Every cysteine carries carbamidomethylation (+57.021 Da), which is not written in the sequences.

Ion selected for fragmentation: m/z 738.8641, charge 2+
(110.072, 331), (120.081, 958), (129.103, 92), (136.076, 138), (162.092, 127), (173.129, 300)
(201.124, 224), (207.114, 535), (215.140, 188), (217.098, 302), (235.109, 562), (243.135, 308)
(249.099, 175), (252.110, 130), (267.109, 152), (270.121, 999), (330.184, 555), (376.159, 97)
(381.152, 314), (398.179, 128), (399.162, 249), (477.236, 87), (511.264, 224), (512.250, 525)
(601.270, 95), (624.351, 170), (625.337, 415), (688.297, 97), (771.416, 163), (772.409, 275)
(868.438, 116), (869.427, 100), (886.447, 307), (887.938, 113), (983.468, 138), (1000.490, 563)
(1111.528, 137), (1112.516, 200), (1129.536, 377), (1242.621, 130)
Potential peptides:
#1 FSLENNFLLQ[+0.9840]HN (prob. 0.60)
#2 FSLENN[+0.9840]FLLQHN (prob. 0.35)
Peaks accounted for under the best match: imm(H) at 110.072, imm(F) at 120.081, internal-SL-CO at 173.129, internal-SL at 201.124, a2 at 207.114, internal-LE-CO at 215.140, b2-H2O at 217.098, b2 at 235.109, internal-LE at 243.135, y2-H2O at 252.110, internal-Q[+0.9840]H at 267.109, y2 at 270.121, b3-H2O at 330.184, y3-H2O at 381.152, y3 at 399.162, b4 at 477.236, y4 at 512.250, y5 at 625.337, b6-NH3 at 688.297, y6 at 772.409, y7-NH3 at 869.427, y7 at 886.447, y8-NH3 at 983.468, y8 at 1000.490, y9-H2O at 1111.528, y9-NH3 at 1112.516, y9 at 1129.536, y10 at 1242.621

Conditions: Sample species: Homo sapiens. Ion dissociation was performed by HCD.